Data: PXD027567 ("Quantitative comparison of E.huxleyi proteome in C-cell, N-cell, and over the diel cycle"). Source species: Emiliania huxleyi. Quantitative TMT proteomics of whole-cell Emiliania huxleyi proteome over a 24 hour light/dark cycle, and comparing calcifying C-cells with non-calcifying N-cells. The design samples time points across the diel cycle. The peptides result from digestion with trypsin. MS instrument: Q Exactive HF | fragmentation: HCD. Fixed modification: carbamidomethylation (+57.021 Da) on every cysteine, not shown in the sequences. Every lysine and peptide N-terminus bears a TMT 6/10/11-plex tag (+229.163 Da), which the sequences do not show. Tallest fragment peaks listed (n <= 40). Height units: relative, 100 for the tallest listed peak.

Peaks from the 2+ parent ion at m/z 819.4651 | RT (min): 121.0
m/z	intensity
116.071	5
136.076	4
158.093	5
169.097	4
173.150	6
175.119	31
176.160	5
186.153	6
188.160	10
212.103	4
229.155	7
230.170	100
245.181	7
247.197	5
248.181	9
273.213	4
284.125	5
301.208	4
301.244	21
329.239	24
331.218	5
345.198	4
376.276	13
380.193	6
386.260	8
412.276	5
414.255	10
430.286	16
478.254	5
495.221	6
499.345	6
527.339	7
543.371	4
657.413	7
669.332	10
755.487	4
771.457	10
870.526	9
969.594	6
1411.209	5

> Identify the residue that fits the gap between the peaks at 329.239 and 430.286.
The step is 101.047; threonine (T) has residue mass 101.048 and matches it.

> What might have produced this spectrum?
VTINNVVPGGPADR [near certain, 99%]

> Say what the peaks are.
158.093 is y1-NH3, 175.119 is y1, 212.103 is int PGG, 230.170 is tag ion, 284.125 is int PAD, 301.244 is a1, 329.239 is b1, 380.193 is int PGGPA, 412.276 is b2-H2O, 430.286 is b2, 495.221 is int PGGPAD, 543.371 is b3, 657.413 is b4, 669.332 is y7, 771.457 is b5, 870.526 is b6, 969.594 is b7

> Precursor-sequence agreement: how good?
Using the theoretical m/z of 819.4623, one obtains an error of +3.5 ppm.

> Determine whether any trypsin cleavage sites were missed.
No missed cleavages.